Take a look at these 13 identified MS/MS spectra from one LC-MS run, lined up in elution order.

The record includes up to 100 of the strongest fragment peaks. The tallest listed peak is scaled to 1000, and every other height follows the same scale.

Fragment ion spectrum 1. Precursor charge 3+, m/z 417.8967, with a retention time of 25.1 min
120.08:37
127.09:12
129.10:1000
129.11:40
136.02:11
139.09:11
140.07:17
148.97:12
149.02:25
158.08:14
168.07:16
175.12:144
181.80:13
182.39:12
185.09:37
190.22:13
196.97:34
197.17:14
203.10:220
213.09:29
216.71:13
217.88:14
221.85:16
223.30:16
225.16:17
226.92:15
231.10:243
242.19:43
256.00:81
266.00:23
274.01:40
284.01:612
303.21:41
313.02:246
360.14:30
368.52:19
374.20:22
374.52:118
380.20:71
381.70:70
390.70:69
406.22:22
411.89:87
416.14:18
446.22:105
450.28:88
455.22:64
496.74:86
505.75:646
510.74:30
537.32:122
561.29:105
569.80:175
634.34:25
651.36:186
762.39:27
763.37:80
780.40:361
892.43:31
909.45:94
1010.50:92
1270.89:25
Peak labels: y1 = 175.12, y2 = 303.21, y3 = 450.28, y4 = 537.32, y5 = 651.36, y6 = 780.40, y6++ = 390.70, y7 = 909.45, y7++ = 455.22, y8 = 1010.50, y8++ = 505.75, y9++ = 569.80, y9+++ = 380.20, b2 = 242.19, y5-NH3 = 634.34, y6-H2O = 762.39, y6-NH3 = 763.37, y6-H2O++ = 381.70, y7-H2O++ = 446.22, y8-H2O++ = 496.74, y9-NH3++ = 561.29, b2-NH3 = 225.16, parent-H2O+++ = 411.89, int TE-CO = 203.10, int TE-H2O = 213.09, int TE = 231.10, int TEE = 360.14, immonium F = 120.08, immonium R = 129.11
Peptide: LKTEENSFKR
How sure: almost certain
Next best: none close
Calculated monoisotopic mass: 1250.6619 Da
Bonds covered: 9 of 9
Species: Homo sapiens

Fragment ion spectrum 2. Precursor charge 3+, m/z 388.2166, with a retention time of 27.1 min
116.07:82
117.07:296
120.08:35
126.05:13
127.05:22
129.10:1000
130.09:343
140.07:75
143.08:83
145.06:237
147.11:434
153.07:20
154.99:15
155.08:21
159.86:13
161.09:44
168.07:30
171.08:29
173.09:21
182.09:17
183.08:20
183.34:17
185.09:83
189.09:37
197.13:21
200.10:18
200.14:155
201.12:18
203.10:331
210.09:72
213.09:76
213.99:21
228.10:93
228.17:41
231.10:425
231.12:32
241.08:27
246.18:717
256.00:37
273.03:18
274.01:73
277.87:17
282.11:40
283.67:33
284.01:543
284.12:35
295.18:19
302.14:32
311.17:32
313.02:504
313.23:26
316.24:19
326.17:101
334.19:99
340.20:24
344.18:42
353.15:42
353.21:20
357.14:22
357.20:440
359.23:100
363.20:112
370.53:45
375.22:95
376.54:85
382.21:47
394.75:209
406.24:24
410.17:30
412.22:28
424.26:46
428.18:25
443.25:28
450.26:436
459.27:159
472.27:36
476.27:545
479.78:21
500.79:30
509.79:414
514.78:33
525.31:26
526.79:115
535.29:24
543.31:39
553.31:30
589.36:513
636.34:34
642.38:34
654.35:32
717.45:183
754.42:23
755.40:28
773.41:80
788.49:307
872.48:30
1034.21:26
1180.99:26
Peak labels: y1 = 147.11, y2 = 246.18, y3 = 375.22, y4 = 476.27, y5 = 589.36, y5++ = 295.18, y6 = 717.45, y6++ = 359.23, y7 = 788.49, y7++ = 394.75, y8++ = 459.27, y9++ = 509.79, y9+++ = 340.20, y10++ = 553.31, b2 = 145.06, y1-H2O = 129.10, y1-NH3 = 130.09, y2-H2O = 228.17, y8-H2O++ = 450.26, y9-H2O++ = 500.79, b2-H2O = 127.05, b3-H2O = 228.10, b4-H2O = 357.14, b5-H2O = 428.18, a2 = 117.07, parent-H2O+++ = 382.21, int ST-CO = 161.09, int ST-H2O = 171.08, int ST = 189.09, int AK = 200.14, int TE-CO = 203.10, int TE-H2O = 213.09, int TE = 231.10, int TEA-H2O = 284.12, int TEA = 302.14, int AKI = 313.23, int ITE-H2O = 326.17, int ITE = 344.18, int ITEV = 443.25, int KITE = 472.27
Peptide: GSTEAKITEVK
How sure: almost certain
Next best: none close
Calculated monoisotopic mass: 1161.6241 Da
Bonds covered: 10 of 10
Species: Homo sapiens

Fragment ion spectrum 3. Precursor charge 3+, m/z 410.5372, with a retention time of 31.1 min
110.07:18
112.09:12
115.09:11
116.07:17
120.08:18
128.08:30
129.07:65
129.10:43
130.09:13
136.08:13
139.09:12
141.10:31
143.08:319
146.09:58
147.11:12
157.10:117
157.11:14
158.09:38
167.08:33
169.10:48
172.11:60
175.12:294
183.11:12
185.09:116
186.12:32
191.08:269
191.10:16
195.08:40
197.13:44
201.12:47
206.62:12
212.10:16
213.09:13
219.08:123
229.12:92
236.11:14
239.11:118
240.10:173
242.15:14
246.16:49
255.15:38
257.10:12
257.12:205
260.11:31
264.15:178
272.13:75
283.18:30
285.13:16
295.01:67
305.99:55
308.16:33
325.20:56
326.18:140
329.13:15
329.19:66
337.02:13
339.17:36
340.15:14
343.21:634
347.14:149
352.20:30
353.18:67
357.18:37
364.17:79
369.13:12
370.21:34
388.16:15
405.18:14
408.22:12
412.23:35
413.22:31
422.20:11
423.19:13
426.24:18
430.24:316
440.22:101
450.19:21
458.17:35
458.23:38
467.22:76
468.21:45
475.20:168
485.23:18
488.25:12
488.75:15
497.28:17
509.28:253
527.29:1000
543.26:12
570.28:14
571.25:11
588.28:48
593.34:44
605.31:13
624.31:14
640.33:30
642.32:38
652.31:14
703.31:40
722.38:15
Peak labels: y1 = 175.12, y2 = 246.16, y3 = 343.21, y3++ = 172.11, y4 = 430.24, y5 = 527.29, y5++ = 264.15, y6 = 642.32, b2 = 219.08, b3 = 347.14, b4 = 475.20, b5 = 588.28, b6 = 703.31, y1-H2O = 157.11, y1-NH3 = 158.09, y3-H2O = 325.20, y3-NH3 = 326.18, y4-H2O = 412.23, y4-NH3 = 413.22, y4-H2O++ = 206.62, y5-H2O = 509.28, y5-H2O++ = 255.15, y6-H2O = 624.31, b3-H2O = 329.13, b4-NH3 = 458.17, b5-H2O = 570.28, b5-NH3 = 571.25, a2 = 191.08, int PA-CO = 141.10, int PS-CO = 157.10, int PS-H2O = 167.08, int PA = 169.10, int PS = 185.09, int LD-CO = 201.12, int DP = 213.09, int LD = 229.12, int QL = 242.15, int QQ = 257.12, int MQ = 260.11, int PSPA = 353.18, int QLD = 357.18, int QQL = 370.21, int MQQ = 388.16, int QQLD = 485.23, immonium R-NH3 = 112.09
Peptide: SMQQLDPSPAR
How sure: almost certain
Next best: none close
Calculated monoisotopic mass: 1228.5870 Da
Bonds covered: 9 of 10
Species: Homo sapiens

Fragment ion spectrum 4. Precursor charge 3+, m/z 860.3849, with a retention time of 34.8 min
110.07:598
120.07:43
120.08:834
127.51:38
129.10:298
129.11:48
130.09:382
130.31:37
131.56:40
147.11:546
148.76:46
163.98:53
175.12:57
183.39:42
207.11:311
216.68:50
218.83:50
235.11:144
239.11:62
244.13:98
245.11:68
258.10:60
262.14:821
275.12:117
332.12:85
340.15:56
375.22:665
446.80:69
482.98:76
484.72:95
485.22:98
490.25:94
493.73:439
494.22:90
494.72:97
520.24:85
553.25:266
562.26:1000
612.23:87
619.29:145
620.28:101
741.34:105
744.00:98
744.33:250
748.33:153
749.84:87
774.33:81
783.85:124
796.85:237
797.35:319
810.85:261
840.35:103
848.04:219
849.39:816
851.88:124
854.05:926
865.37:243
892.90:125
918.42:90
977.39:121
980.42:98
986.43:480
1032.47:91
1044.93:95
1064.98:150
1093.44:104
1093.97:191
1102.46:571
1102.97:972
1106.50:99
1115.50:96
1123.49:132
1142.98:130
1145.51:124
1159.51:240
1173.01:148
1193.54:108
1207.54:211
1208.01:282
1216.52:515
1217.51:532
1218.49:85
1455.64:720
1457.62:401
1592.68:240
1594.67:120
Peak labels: y1 = 147.11, y2 = 262.14, y3 = 375.22, y4 = 490.25, y5 = 619.29, y6 = 748.33, y7 = 849.39, y8 = 986.43, y8++ = 493.73, y9 = 1123.49, y9++ = 562.26, y12++ = 749.84, b2 = 235.11, b10 = 1193.54, b12 = 1455.64, b13 = 1592.68, b13++ = 796.85, b14++ = 865.37, b16++ = 980.42, b17++ = 1044.93, b18++ = 1102.46, b20++ = 1216.52, y1-H2O = 129.10, y1-NH3 = 130.09, y2-H2O = 244.13, y2-NH3 = 245.11, y8-H2O++ = 484.72, y8-NH3++ = 485.22, y9-NH3 = 1106.50, y9-H2O++ = 553.25, y12-NH3++ = 741.34, y20-NH3++ = 1207.54, b3-H2O = 332.12, b18-H2O++ = 1093.44, b20-NH3++ = 1208.01, a2 = 207.11, parent-H2O+++ = 854.05, int HT = 239.11, int HH = 275.12, immonium H = 110.07, immonium F = 120.08, b13++ iso1 = 797.35, b18++ iso1 = 1102.97
Peptide: FSDTTQDREIFDHHTEEDIDK via the M+1 peak
How sure: highly likely
Next best: none close
Calculated monoisotopic mass: 2577.1256 Da
Bonds covered: 12 of 20
Species: Homo sapiens

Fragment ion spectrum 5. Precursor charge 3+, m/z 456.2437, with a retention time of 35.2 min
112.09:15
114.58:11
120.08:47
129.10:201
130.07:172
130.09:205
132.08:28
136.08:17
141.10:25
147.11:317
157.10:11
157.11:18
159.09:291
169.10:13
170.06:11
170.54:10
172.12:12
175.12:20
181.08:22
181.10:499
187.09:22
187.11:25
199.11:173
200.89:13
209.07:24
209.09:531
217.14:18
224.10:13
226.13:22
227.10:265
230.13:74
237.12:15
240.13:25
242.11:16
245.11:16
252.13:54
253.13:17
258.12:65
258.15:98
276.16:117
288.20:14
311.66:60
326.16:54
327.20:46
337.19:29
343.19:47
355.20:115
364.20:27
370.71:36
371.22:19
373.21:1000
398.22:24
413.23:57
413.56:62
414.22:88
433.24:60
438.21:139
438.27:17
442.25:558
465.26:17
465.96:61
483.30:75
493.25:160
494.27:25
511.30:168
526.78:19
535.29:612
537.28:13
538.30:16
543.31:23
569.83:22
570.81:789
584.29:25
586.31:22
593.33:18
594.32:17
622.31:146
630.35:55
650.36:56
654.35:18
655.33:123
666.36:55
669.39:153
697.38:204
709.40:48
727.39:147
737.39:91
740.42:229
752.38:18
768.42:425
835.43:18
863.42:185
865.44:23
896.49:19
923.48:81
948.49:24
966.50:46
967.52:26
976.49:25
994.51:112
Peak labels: y1 = 147.11, y2 = 276.16, y3 = 373.21, y3++ = 187.11, y5 = 543.31, y6 = 630.35, y7 = 727.39, y7++ = 364.20, y8++ = 442.25, y9++ = 535.29, y10++ = 570.81, y11+++ = 413.23, b2 = 227.10, b9 = 994.51, y1-H2O = 129.10, y1-NH3 = 130.09, y2-H2O = 258.15, y3-H2O = 355.20, y9-NH3++ = 526.78, b2-H2O = 209.09, b5-H2O = 622.31, b5-H2O++ = 311.66, b8-H2O = 863.42, b10-H2O++ = 537.28, a2 = 199.11, int PA-CO = 141.10, int PA = 169.10, int PSG-H2O = 224.10, int AW-CO = 230.13, int PSG = 242.11, int AW = 258.12, int WR = 343.19, int RPSG = 398.22, int AWR = 414.22, immonium R-NH3 = 112.09, immonium W = 159.09, y11+++ iso1 = 413.56
Peptide: EPAWRPSGIPEK
How sure: almost certain
Next best: none close
Calculated monoisotopic mass: 1365.7041 Da
Bonds covered: 10 of 11
Species: Homo sapiens

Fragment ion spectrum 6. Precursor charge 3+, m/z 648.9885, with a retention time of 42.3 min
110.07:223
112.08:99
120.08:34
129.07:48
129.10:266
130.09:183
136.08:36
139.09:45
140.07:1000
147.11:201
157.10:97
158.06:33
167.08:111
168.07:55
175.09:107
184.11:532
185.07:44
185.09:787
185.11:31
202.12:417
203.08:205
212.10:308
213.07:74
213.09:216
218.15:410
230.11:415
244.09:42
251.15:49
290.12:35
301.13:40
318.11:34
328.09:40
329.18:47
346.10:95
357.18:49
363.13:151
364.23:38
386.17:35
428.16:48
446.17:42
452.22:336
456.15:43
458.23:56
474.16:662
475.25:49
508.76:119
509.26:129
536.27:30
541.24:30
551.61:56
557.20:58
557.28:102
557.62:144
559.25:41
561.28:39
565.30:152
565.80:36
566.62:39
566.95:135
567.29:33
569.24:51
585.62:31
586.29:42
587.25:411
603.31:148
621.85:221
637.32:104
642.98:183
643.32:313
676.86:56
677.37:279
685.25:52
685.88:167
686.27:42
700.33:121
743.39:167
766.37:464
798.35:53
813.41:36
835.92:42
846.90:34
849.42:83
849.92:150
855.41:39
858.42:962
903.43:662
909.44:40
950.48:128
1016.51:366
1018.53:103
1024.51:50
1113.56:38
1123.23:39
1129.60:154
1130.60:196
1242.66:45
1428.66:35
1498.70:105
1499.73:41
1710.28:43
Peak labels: y1 = 147.11, y2 = 218.15, y4 = 475.25, y5 = 603.31, y6 = 766.37, y7 = 903.43, y7++ = 452.22, y8 = 1016.51, y8++ = 508.76, y9 = 1129.60, y9++ = 565.30, y10++ = 621.85, y11++ = 685.88, y12++ = 743.39, y1-H2O = 129.10, y1-NH3 = 130.09, y3-H2O = 329.18, y4-NH3 = 458.23, y11-H2O++ = 676.86, y11-NH3++ = 677.37, b4-H2O = 557.20, b5-H2O = 685.25, b6-H2O = 798.35, b8-H2O = 1024.51, parent-H2O+++ = 642.98, parent-NH3+++ = 643.32, int DQL = 357.18, int LLH = 364.23, int QQE = 386.17, immonium H = 110.07, immonium Y = 136.08, y8++ iso1 = 509.26, y9 iso1 = 1130.60
Peptide: [Carbamyl]-Q[Deamidated]TWDQLLLHYQQEAK
How sure: almost certain
Next best: none close
Calculated monoisotopic mass: 1943.9377 Da
Bonds covered: 11 of 14
Species: Homo sapiens

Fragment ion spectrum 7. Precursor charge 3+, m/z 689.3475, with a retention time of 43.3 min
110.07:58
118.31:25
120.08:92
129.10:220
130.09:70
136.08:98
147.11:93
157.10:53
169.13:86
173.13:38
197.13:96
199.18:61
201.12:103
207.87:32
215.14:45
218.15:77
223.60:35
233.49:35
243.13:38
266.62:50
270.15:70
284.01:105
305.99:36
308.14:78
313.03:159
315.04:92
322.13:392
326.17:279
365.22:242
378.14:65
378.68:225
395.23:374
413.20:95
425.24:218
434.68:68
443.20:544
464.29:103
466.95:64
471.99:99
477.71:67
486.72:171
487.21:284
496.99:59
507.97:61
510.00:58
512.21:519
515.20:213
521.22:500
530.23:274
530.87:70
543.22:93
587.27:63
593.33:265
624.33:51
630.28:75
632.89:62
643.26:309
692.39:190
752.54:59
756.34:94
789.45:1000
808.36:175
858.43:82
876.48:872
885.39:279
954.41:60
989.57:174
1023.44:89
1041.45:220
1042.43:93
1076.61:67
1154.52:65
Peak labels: y1 = 147.11, y2 = 218.15, y3 = 365.22, y4 = 464.29, y5 = 593.33, y6 = 692.39, y7 = 789.45, y7++ = 395.23, y8 = 876.48, y9 = 989.57, y10 = 1076.61, y1-H2O = 129.10, y1-NH3 = 130.09, y2-NH3 = 201.12, b3-H2O = 378.14, b4-H2O = 515.20, b5-H2O = 643.26, b5-H2O++ = 322.13, b6-H2O = 756.34, b6-H2O++ = 378.68, b7-H2O = 885.39, b7-H2O++ = 443.20, b8-H2O++ = 486.72, b9-H2O++ = 530.23, b10-NH3++ = 587.27, b11-H2O++ = 630.28, int PV-CO = 169.13, int PV = 197.13, int LE-CO = 215.14, int LE = 243.13, int PVE = 326.17, int SPVE = 413.20, int PVEV = 425.24, immonium H = 110.07, immonium F = 120.08
Peptide: [Acetyl]-THDHQLESSLSPVEVFAK
How sure: almost certain
Next best: none close
Calculated monoisotopic mass: 2065.0116 Da
Bonds covered: 10 of 17
Species: Homo sapiens

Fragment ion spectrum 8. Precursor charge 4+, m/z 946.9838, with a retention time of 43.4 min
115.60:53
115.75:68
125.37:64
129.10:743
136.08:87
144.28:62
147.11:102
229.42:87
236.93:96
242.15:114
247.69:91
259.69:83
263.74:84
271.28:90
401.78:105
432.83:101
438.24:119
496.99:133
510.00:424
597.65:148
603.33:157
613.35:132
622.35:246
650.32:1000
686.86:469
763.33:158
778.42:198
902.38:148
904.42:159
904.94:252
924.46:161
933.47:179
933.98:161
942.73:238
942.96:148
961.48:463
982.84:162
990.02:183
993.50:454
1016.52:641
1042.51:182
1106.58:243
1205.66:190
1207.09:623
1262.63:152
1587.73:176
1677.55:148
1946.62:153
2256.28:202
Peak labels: y1 = 147.11, y3 = 438.24, y5 = 650.32, y6 = 778.42, y8 = 993.50, y9 = 1106.58, y10 = 1205.66, y10++ = 603.33, y18++ = 1042.51, y21++ = 1207.09, b10 = 1016.52, b12++ = 622.35, b13++ = 686.86, y1-H2O = 129.10, y22-H2O++ = 1262.63, b12-H2O++ = 613.35, b17-NH3++ = 924.46, parent-NH3++++ = 942.73, immonium Y = 136.08
Peptide: GSTEAKITEVKVEPMTYLGSSQNEVLNTKPDYQK
How sure: highly likely
Next best: none close
Calculated monoisotopic mass: 3783.8877 Da
Bonds covered: 11 of 33
Species: Homo sapiens

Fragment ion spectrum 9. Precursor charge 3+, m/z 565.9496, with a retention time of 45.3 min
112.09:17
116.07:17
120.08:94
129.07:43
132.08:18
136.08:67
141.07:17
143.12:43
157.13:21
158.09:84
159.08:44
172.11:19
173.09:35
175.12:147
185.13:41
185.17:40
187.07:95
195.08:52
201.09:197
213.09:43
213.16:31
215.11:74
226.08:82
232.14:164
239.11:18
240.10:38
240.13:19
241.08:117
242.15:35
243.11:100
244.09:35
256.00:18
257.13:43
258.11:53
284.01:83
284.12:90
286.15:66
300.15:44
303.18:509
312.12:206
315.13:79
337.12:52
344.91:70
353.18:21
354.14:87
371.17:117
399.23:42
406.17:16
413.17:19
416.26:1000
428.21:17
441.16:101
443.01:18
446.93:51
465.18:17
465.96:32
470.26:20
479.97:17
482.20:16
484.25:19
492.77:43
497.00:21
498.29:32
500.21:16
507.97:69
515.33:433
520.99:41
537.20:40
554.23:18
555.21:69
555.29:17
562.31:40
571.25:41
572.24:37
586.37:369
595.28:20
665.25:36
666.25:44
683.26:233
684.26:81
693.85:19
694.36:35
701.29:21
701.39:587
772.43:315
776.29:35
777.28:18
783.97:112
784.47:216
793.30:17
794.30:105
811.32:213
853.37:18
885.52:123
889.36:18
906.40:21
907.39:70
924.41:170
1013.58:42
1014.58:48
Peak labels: y1 = 175.12, y2 = 232.14, y3 = 303.18, y4 = 416.26, y5 = 515.33, y6 = 586.37, y7 = 701.39, y8 = 772.43, y9 = 885.52, y10 = 1013.58, b2 = 241.08, b3 = 312.12, b4 = 441.16, b5 = 555.21, b6 = 683.26, b7 = 811.32, b8 = 924.41, y1-NH3 = 158.09, y2-NH3 = 215.11, y3-NH3 = 286.15, y4-NH3 = 399.23, y11-H2O++ = 562.31, b5-H2O = 537.20, b6-H2O = 665.25, b7-H2O = 793.30, b8-H2O = 906.40, b8-NH3 = 907.39, a2 = 213.09, a3 = 284.12, a4 = 413.17, int AG = 129.07, int LA-CO = 157.13, int AD-CO = 159.08, int EA-CO = 173.09, int LA = 185.13, int VL-CO = 185.17, int AD = 187.07, int EA = 201.09, int VL = 213.16, int EN-H2O = 226.08, int QL = 242.15, int NQ = 243.11, int EN = 244.09, int QQ = 257.13, int ADA = 258.11, int LAD = 300.15, int AEN = 315.13, int NQQ = 371.17, int QLAD = 428.21, int NQQL = 484.25, immonium R-NH3 = 112.09, y10 iso1 = 1014.58
Peptide: [Gln->pyro-Glu]-QEAENQQLADAVLAGR
How sure: almost certain
Next best: none close
Calculated monoisotopic mass: 1694.8224 Da
Bonds covered: 14 of 15
Species: Homo sapiens

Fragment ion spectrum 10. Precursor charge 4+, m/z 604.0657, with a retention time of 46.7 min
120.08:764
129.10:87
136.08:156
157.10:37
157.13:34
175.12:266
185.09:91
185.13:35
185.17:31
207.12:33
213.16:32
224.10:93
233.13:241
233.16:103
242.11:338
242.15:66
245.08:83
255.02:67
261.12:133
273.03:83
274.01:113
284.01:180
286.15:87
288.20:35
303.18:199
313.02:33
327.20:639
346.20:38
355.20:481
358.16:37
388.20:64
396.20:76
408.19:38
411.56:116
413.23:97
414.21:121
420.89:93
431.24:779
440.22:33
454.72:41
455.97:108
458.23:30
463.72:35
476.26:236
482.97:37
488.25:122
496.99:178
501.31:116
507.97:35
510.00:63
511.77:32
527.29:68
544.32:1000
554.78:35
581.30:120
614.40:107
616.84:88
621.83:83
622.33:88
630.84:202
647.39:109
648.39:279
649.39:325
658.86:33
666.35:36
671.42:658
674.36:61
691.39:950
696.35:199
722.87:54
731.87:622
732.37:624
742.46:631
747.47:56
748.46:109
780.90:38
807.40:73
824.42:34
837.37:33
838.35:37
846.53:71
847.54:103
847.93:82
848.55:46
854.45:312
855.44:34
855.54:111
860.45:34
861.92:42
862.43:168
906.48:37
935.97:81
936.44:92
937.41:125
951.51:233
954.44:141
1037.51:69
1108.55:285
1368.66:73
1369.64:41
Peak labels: y1 = 175.12, y2 = 303.18, y3 = 431.24, y4 = 544.32, y5 = 691.39, y5++ = 346.20, y6 = 854.45, y7 = 951.51, y7++ = 476.26, b2 = 185.09, b3 = 242.11, b4 = 355.20, b8 = 824.42, b12++ = 630.84, b12+++ = 420.89, b13++ = 696.35, b14++ = 731.87, b14+++ = 488.25, y2-NH3 = 286.15, y3-H2O = 413.23, y3-NH3 = 414.21, y4-NH3 = 527.29, y5-NH3 = 674.36, b3-H2O = 224.10, b12-H2O++ = 621.83, b14-H2O++ = 722.87, a2 = 157.10, a4 = 327.20, int PY-CO = 233.13, int LQ = 242.15, int PY = 261.12, int PYF = 408.19, immonium F = 120.08, immonium Y = 136.08, b12-H2O++ iso1 = 622.33, b14++ iso1 = 732.37
Peptide: PSGIPEKDLHSVMAPYFLQQR
How sure: almost certain
Next best: none close
Calculated monoisotopic mass: 2412.2260 Da
Bonds covered: 13 of 20
Species: Homo sapiens

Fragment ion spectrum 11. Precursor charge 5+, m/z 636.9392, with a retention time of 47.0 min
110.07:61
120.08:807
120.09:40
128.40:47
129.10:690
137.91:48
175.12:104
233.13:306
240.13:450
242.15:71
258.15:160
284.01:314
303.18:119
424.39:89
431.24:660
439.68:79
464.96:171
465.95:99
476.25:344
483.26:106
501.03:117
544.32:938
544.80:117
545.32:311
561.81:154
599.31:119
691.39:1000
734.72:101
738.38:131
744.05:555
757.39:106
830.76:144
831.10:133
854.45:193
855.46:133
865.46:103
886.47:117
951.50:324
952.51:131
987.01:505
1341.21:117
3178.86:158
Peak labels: y1 = 175.12, y2 = 303.18, y3 = 431.24, y4 = 544.32, y5 = 691.39, y6 = 854.45, y7 = 951.50, y7++ = 476.25, b2 = 258.15, b7 = 865.46, b8 = 952.51, b10++ = 561.81, b20+++ = 744.05, b22+++ = 830.76, b2-H2O = 240.13, int LQ = 242.15, immonium H = 110.07, immonium F = 120.08
Peptide: KEPAWRPSGIPEKDLHSVMAPYFLQQR
How sure: highly likely
Next best: none close
Calculated monoisotopic mass: 3179.6339 Da
Bonds covered: 11 of 26
Species: Homo sapiens

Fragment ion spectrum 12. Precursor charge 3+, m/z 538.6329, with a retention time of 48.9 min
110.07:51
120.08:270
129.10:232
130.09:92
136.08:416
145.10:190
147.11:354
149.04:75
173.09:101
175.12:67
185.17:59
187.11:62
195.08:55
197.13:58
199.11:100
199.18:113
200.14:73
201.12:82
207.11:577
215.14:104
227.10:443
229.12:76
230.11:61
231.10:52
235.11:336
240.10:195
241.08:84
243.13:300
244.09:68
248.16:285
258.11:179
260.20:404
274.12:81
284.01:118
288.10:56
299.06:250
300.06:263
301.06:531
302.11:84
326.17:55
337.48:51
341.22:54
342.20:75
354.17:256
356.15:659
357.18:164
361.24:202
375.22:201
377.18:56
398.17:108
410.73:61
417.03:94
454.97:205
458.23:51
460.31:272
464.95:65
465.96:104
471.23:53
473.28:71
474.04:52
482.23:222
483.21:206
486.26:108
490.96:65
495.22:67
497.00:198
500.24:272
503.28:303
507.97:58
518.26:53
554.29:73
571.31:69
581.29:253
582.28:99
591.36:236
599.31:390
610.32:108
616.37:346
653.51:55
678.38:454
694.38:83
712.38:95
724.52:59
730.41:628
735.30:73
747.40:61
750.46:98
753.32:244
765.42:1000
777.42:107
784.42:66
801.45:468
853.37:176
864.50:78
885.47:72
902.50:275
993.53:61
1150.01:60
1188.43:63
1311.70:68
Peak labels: y1 = 147.11, y2 = 260.20, y3 = 375.22, y4 = 503.28, y5 = 616.37, y6 = 730.41, y7 = 801.45, y8 = 902.50, b2 = 258.11, b4 = 500.24, b5 = 599.31, b6 = 712.38, y1-H2O = 129.10, y1-NH3 = 130.09, y4-NH3 = 486.26, y7-NH3 = 784.42, y8-NH3 = 885.47, b2-H2O = 240.10, b2-NH3 = 241.08, b3-NH3 = 354.17, b4-H2O = 482.23, b4-NH3 = 483.21, b5-H2O = 581.29, b5-NH3 = 582.28, b6-H2O = 694.38, a2 = 230.11, a5 = 571.31, int LEV = 342.20, int IQD = 357.18
Peptide: QELEVLTANIQDLK
How sure: almost certain
Next best: none close
Calculated monoisotopic mass: 1612.8672 Da
Bonds covered: 11 of 13
Species: Homo sapiens

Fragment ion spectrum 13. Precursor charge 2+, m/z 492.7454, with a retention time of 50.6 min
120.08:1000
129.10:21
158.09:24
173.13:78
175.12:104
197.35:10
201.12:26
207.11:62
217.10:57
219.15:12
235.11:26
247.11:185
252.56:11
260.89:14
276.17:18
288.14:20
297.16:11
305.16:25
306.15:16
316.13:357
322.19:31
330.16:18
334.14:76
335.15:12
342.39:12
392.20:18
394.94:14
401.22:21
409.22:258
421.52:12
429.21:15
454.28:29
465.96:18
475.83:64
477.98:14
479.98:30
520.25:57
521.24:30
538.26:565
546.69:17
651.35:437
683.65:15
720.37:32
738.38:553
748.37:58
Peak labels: y1 = 175.12, y2 = 322.19, y3 = 409.22, y4 = 538.26, y5 = 651.35, y6 = 738.38, b2 = 247.11, b3 = 334.14, y1-NH3 = 158.09, y2-NH3 = 305.16, y3-NH3 = 392.20, y4-H2O = 520.25, y6-H2O = 720.37, b3-H2O = 316.13, b4-H2O = 429.21, a3 = 306.15, int SL-CO = 173.13, int SL = 201.12, int FS-CO = 207.11, int FS-H2O = 217.10, int FS = 235.11, int SLE = 330.16, immonium F = 120.08
Peptide: [Acetyl]-GFSLESFR
How sure: almost certain
Next best: none close
Calculated monoisotopic mass: 983.4712 Da
Bonds covered: 6 of 7
Species: Homo sapiens

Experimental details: The material is from Homo sapiens. The digestion used trypsin. The experiment used HCD for fragmentation.